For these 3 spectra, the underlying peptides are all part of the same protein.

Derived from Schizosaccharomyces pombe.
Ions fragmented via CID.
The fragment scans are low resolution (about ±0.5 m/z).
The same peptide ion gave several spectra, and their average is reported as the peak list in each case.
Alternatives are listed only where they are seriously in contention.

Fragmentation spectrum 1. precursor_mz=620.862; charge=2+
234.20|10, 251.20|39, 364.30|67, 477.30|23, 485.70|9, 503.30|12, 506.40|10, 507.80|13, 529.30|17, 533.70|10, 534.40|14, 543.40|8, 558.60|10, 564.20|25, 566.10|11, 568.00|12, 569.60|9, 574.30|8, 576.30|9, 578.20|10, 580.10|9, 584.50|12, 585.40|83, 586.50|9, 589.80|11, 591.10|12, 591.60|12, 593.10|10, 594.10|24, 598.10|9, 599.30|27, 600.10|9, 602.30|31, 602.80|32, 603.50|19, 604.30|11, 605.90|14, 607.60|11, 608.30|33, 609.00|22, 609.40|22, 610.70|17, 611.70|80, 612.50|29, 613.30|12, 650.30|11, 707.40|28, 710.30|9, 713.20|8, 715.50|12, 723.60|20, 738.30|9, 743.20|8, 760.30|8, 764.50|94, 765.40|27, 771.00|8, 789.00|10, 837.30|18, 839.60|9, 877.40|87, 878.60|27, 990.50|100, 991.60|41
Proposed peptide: IHILGGFTNIR
Assignment confidence: firm, 99%
Competing matches: none
Annotation:
m/z 251.20: b2
m/z 364.30: b3
m/z 477.30: b4
m/z 503.30: y4
m/z 534.40: b5
m/z 611.70: parent-H2O^2+
m/z 650.30: y5
m/z 707.40: y6
m/z 738.30: b7
m/z 764.50: y7
m/z 765.40: y7 M+1
m/z 839.60: b8
m/z 877.40: y8
m/z 878.60: y8 M+1
m/z 990.50: y9
m/z 991.60: y9 M+1

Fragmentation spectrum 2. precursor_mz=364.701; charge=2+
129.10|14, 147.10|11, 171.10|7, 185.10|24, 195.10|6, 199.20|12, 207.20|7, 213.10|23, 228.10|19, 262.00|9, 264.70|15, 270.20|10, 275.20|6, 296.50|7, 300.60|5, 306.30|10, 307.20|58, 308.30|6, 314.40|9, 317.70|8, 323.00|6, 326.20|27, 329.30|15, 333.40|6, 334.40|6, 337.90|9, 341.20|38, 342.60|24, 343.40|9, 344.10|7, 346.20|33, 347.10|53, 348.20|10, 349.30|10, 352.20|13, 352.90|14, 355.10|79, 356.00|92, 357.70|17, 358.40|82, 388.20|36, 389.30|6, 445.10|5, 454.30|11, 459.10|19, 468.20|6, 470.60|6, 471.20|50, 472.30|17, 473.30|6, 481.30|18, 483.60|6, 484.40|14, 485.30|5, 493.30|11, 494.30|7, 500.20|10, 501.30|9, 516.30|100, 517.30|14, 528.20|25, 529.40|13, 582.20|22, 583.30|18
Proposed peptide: DPGALQK
Assignment confidence: firm, 99%
Competing matches: none
Annotation:
m/z 129.10: y1-H2O
m/z 147.10: y1
m/z 185.10: a2
m/z 195.10: b2-H2O
m/z 213.10: b2
m/z 270.20: b3
m/z 275.20: y2
m/z 307.20: y6^2+
m/z 323.00: b4-H2O
m/z 341.20: b4
m/z 356.00: parent-H2O^2+
m/z 388.20: y3
m/z 389.30: y3 M+1
m/z 454.30: b5
m/z 459.10: y4
m/z 516.30: y5
m/z 517.30: y5 M+1
m/z 582.20: b6

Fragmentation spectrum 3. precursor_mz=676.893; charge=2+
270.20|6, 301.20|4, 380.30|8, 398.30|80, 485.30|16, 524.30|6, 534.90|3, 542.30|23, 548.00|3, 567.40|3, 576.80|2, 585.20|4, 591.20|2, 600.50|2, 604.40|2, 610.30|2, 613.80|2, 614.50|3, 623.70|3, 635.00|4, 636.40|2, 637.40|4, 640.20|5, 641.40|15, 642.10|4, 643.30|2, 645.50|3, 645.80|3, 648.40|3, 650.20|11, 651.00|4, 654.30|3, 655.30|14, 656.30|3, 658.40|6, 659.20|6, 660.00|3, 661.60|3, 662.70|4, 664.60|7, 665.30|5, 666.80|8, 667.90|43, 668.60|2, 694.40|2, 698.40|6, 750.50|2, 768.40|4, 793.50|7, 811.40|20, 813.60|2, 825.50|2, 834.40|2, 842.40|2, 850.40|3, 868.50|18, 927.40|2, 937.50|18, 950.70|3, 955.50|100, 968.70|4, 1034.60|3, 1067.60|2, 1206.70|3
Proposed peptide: DAVVSLILGSPPGK
Assignment confidence: firm, 99%
Competing matches: none
Annotation:
m/z 301.20: y3
m/z 380.30: y4-H2O
m/z 398.30: y4
m/z 485.30: y5
m/z 524.30: y6-H2O
m/z 542.30: y6
m/z 567.40: b6-H2O
m/z 637.40: y7-H2O
m/z 655.30: y7
m/z 656.30: y7 M+1
m/z 667.90: parent-H2O^2+
m/z 698.40: b7
m/z 750.50: y8-H2O
m/z 768.40: y8
m/z 793.50: b8-H2O
m/z 811.40: b8
m/z 850.40: b9-H2O
m/z 868.50: b9
m/z 937.50: b10-H2O
m/z 955.50: b10
m/z 968.70: y10
m/z 1034.60: b11-H2O
m/z 1067.60: y11
m/z 1206.70: b13

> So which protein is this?
Pre-rRNA-processing protein pno1 (rbp28, O14044).

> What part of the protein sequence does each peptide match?
DPGALQK (115-121), IHILGGFTNIR (198-208), DAVVSLILGSPPGK (212-225).

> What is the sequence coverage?
32 of 241 residues; coverage 13%.